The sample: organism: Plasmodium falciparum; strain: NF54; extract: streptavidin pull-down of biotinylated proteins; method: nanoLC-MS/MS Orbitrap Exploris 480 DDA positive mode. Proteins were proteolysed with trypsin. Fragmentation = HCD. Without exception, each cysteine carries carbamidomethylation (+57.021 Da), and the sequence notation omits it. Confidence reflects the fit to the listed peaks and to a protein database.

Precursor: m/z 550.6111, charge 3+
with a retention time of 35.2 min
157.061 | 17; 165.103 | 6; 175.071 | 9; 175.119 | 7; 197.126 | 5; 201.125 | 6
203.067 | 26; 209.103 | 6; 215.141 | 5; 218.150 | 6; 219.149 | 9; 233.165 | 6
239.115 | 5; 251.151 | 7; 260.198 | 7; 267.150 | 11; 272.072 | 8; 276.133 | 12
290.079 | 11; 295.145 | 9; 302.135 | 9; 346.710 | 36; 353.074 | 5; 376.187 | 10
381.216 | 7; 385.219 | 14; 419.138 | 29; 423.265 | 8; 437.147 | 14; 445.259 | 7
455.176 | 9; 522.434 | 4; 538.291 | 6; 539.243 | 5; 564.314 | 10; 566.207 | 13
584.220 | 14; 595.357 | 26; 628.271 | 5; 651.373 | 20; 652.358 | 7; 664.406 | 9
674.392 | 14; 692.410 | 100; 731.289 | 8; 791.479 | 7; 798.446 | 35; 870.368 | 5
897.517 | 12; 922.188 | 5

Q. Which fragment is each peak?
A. 385.219: y3 +HTK; 595.357: y5 +PI; 692.410: y6 +P; 346.710: y6^2+; 791.479: y7 +V; 290.079: b2 +EC; 437.147: b3 +F; 584.220: b4 +F; 731.289: b5 +F; 674.392: y6-H2O; 272.072: b2-H2O; 419.138: b3-H2O; 566.207: b4-H2O; 239.115: int. HT; 251.151: int. IH; 267.150: int. FF-CO; 276.133: int. FQ; 295.145: int. FF; 445.259: int. PPIH; 455.176: int. CFF

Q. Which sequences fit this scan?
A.
* ECFFFQVPPIHTK - 0.99
Another precursor seems to contribute: SDVFLDYLK [z=2] - 203.067: b2; 260.198: y2; 302.135: b3; 538.291: y4; 651.373: y5; 798.446: y6